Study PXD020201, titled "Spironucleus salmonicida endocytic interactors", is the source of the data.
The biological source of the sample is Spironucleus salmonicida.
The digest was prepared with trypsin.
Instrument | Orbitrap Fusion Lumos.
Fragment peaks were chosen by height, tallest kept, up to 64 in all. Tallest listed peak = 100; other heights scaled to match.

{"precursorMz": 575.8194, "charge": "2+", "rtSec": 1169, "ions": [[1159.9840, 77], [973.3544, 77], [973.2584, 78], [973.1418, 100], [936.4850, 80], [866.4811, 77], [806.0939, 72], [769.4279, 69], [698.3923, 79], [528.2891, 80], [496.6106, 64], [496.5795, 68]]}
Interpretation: GLNPAAVGQPAR
Probability: 0.90
Other contenders: -
Modifications: none
Elemental formula: C49H83N17O15
Calculated monoisotopic mass: 1149.6255 Da
Explained intensity: 33%
Bonds covered: 4 of 11
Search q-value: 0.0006
Protein: Aldehyde-alcohol dehydrogenase (SS50377_16326, K7R8N2)
Species: Spironucleus salmonicida
Observed mass: 1149.624 Da
Fragment assignments:
y5 528.2891
y7 698.3923
y8 769.4279
y9 866.4811